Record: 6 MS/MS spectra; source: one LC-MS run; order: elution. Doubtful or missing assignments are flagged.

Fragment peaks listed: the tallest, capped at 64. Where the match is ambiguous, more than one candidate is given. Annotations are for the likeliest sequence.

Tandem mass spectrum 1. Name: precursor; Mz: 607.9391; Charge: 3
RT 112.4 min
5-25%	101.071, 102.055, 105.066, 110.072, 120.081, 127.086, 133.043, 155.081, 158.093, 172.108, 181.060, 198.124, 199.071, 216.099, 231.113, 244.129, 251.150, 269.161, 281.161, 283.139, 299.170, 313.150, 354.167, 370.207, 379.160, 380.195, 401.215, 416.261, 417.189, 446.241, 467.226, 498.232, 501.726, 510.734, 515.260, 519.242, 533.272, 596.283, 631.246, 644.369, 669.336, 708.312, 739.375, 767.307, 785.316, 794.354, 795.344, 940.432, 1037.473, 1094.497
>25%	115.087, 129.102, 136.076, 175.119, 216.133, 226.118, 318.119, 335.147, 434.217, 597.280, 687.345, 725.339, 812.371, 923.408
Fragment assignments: {"175.119": "y1 +R", "335.147": "y2 +C(+57.02)", "434.217": "y3 +V", "597.280": "y4 +Y", "725.339": "y5 +Q", "812.371": "y6 +S", "940.432": "y7 +Q", "1037.473": "y8 +P", "519.242": "y8²⁺", "1094.497": "y9 +G", "596.283": "y10²⁺ +P", "216.133": "b2 +SK", "631.246": "b5 +TFS(+79.97)", "785.316": "b7 +PG", "158.093": "y1-NH3", "318.119": "y2-NH3", "417.189": "y3-NH3", "708.312": "y5-NH3", "794.354": "y6-H2O", "795.344": "y6-NH3", "923.408": "y7-NH3", "510.734": "y8-NH3²⁺", "198.124": "b2-H2O", "299.170": "b3-H2O", "446.241": "b4-H2O", "533.272": "b5-H3PO4", "687.345": "b7-H3PO4", "767.307": "b7-H2O", "127.086": "int(PG-CO)", "155.081": "int(PG)", "216.099": "int(QS)", "226.118": "int(PQ)", "283.139": "int(GPQ)", "313.150": "int(PQS)", "379.160": "int(SQY)", "380.195": "int(PGPQ)", "467.226": "int(PGPQS)", "101.071": "imm Q", "120.081": "imm F", "133.043": "imm C(cam)", "136.076": "imm Y"}
Proposed peptides: {"SKTFS(+79.97)PGPQSQYVC(+57.02)R": "low", "SKT(+79.97)FSPGPQSQYVC(+57.02)R": "very low", "S(+79.97)KTFSPGPQSQYVC(+57.02)R": "very low"}
Same sequence; the site is what is uncertain.
From protein: Protein KIBRA (WWC1, Q8IX03)

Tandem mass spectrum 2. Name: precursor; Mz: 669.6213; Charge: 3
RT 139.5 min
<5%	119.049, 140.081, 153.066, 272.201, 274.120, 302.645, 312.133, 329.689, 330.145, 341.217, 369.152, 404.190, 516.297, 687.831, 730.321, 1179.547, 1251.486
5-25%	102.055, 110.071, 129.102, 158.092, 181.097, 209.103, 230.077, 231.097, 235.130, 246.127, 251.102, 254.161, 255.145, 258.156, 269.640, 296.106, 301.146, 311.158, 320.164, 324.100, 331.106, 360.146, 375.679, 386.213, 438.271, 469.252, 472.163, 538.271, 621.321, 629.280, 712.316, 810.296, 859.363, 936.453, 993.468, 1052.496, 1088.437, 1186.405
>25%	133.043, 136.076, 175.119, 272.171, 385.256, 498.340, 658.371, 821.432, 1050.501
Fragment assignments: {"175.119": "y1 +R", "272.171": "y2 +P", "385.256": "y3 +I", "498.340": "y4 +L", "658.371": "y5 +C(+57.02)", "329.689": "y5²⁺", "821.432": "y6 +Y", "936.453": "y7 +D", "1050.501": "y9 +GG", "1179.547": "y10 +E", "258.156": "b2 +RT", "386.213": "b3 +Q", "1186.405": "b10", "158.092": "y1-NH3", "254.161": "y2-H2O", "255.145": "y2-NH3", "469.252": "b4-H3PO4", "235.130": "b4-H3PO4²⁺", "629.280": "b5-H3PO4", "730.321": "b6-H3PO4", "810.296": "b6-H2O", "859.363": "b7-H3PO4", "1088.437": "b10-H3PO4", "230.077": "int(GGD)", "231.097": "int(TE)", "246.127": "int(C(+57.02)L-CO)", "274.120": "int(C(+57.02)L)", "296.106": "int(YC(+57.02)-CO)", "324.100": "int(YC(+57.02))", "102.055": "imm E", "133.043": "imm C(cam)", "136.076": "imm Y"}
Proposed peptides: {"RTQT(+79.97)C(+57.02)TEGGDYC(+57.02)LIPR": "high"}
Modifications: phosphorylation on T4, carbamidomethylation on C5 and carbamidomethylation on C12
Monoisotopic mass: 2005.8387 Da
Bond coverage: 11 of 15
From protein: Rho GTPase-activating protein 30 (ARHGAP30, Q7Z6I6)

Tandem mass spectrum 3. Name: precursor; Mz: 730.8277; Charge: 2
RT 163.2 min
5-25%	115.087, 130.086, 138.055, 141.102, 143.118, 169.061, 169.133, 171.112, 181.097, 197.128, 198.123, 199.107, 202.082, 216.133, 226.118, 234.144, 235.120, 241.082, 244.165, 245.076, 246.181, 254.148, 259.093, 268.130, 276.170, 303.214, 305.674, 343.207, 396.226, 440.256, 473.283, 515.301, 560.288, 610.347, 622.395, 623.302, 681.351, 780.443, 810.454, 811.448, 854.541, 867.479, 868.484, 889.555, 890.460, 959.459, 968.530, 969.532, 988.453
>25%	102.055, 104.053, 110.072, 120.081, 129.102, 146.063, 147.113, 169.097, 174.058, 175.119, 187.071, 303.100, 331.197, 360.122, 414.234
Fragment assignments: {"147.113": "y1 +K", "234.144": "y2 +S", "331.197": "y3 +P", "988.453": "y8", "174.058": "b1 +(+42.01)-M", "303.100": "b2 +E", "360.122": "b3 +G", "129.102": "y1-H2O", "130.086": "y1-NH3", "216.133": "y2-H2O", "414.234": "y4-H3PO4", "146.063": "a1", "102.055": "imm E", "104.053": "imm M", "120.081": "imm F"}
Proposed peptides: {"(+42.01)-MEGISNFKT(+79.97)PSK": "high"}
Modifications: acetylation on the N-terminus and phosphorylation on T9
Monoisotopic mass: 1459.6418 Da
Bond coverage: 7 of 11
From protein: Lymphokine-activated killer T-cell-originated protein kinase (PBK, Q96KB5)

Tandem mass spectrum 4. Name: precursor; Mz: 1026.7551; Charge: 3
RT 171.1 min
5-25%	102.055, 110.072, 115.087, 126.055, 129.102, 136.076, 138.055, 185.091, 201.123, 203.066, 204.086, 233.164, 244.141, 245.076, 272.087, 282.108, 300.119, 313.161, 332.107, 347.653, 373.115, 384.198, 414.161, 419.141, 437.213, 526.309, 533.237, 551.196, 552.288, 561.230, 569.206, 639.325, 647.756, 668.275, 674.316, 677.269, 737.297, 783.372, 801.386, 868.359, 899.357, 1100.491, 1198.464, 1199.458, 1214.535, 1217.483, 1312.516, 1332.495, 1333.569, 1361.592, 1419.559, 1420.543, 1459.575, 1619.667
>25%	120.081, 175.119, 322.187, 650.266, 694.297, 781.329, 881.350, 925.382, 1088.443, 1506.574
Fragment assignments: {"175.119": "y1 +R", "322.187": "y2 +F", "437.213": "y3 +D", "694.297": "y5 +PC(+57.02)", "347.653": "y5²⁺", "781.329": "y6 +S", "868.359": "y7 +S", "925.382": "y8 +G", "1088.443": "y9 +Y", "1217.483": "y10 +E", "1419.559": "y12 +SD", "1506.574": "y13 +S", "1619.667": "y14 +I", "244.141": "b2 +RS", "569.206": "b5 +S(+79.97)AS", "668.275": "b6 +V", "899.357": "b9 +SGS", "1198.464": "b12 +PSD", "1312.516": "b14 +GG", "1459.575": "b15 +F", "677.269": "y5-NH3", "313.161": "b3-H3PO4", "384.198": "b4-H3PO4", "551.196": "b5-H2O", "650.266": "b6-H2O", "737.297": "b7-H2O", "801.386": "b9-H3PO4", "881.350": "b9-H2O", "1100.491": "b12-H3PO4", "1214.535": "b14-H3PO4", "647.756": "b14-H2O²⁺", "1361.592": "b15-H3PO4", "185.091": "int(SP)", "201.123": "int(IS)", "203.066": "int(SD)", "245.076": "int(DE)", "282.108": "int(PSD-H2O)", "300.119": "int(PSD)", "332.107": "int(SDE)", "373.115": "int(PC(+57.02)D)", "414.161": "int(PSDGG)", "419.141": "int(SSDE)", "561.230": "int(PSDGGF)", "102.055": "imm E", "120.081": "imm F", "136.076": "imm Y", "1199.458": "b12 13C"}
Proposed peptides: {"RSS(+79.97)ASVSGSPSDGGFISSDEYGSSPC(+57.02)DFR": "medium", "RS(+79.97)SASVSGSPSDGGFISSDEYGSSPC(+57.02)DFR": "very low"}
Same sequence; the site is what is uncertain.
From protein: Insulin receptor substrate 1 (IRS1, P35568)

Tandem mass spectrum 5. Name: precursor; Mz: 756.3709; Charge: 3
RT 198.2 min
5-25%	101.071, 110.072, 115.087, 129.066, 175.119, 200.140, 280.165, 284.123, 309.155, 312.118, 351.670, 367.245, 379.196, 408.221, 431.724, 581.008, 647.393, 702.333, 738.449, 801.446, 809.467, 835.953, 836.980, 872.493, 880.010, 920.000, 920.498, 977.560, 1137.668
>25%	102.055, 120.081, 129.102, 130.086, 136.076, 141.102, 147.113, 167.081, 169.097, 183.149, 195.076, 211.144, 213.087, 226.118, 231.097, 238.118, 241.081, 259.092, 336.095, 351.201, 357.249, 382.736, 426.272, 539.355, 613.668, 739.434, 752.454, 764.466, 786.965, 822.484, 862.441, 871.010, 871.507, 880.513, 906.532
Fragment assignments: {"147.113": "y1 +K", "809.467": "y7", "259.092": "b2 +EE", "129.102": "y1-H2O", "130.086": "y1-NH3", "977.560": "y9-H3PO4", "241.081": "b2-H2O", "102.055": "a1", "231.097": "a2", "110.072": "imm H"}
Proposed peptides: {"EELLANT(+79.97)ELVEHIT(+79.97)AALIK": "low"}

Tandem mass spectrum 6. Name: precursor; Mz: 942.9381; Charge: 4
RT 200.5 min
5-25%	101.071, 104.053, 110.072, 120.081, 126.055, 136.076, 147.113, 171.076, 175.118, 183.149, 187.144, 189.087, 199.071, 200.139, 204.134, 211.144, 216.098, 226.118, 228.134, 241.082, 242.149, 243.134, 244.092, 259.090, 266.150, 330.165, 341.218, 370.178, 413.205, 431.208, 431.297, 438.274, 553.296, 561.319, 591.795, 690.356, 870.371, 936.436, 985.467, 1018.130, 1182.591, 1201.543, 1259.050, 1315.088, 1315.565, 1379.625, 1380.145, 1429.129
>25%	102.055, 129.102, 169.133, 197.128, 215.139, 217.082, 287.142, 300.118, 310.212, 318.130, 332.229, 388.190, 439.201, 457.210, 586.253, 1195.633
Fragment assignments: {"147.113": "y1 +K", "204.134": "y2 +G", "332.229": "y3 +K", "431.297": "y4 +V", "1018.130": "y28³⁺", "287.142": "b2 +(+42.01)-MI", "388.190": "b3 +T", "129.102": "y1-H2O", "1201.543": "y23-H3PO4²⁺", "1379.625": "y26-H3PO4²⁺", "370.178": "b3-H2O", "457.210": "b4-H2O", "586.253": "b5-H2O", "216.098": "int(AGS)", "244.092": "int(DAG)", "300.118": "int(TSE-H2O)", "310.212": "int(LPV)", "318.130": "int(TSE)", "330.165": "int(SEL)", "341.218": "int(VLQ)", "438.274": "int(PVLQ)", "553.296": "int(PVLQD)", "101.071": "imm Q", "102.055": "imm E", "104.053": "imm M", "110.072": "imm H"}
Proposed peptides: {"(+42.01)-MITSELPVLQDS(+79.97)TNETTAHSDAGSELEETEVKGK": "very low", "(+42.01)-MITSELPVLQDST(+79.97)NETTAHSDAGSELEETEVKGK": "very low", "(+42.01)-MITSELPVLQDSTNET(+79.97)TAHSDAGSELEETEVKGK": "very low", "(+42.01)-MITSELPVLQDSTNETTAHS(+79.97)DAGSELEETEVKGK": "very low"}
Same sequence; the site is what is uncertain.

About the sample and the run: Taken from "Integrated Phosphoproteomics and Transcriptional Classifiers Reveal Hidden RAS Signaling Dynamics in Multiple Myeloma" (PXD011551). The sample is from Homo sapiens. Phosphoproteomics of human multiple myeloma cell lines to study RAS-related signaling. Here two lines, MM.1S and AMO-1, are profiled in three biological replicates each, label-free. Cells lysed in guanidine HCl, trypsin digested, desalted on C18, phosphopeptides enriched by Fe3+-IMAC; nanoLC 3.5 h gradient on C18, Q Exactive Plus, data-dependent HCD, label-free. Experimental condition: health: multiple myeloma; strain: AMO-1; extract: phosphopeptide enrichment (Fe3+-IMAC). Digestion enzyme: trypsin. Precursors were fragmented using HCD; instrument: Q Exactive Plus.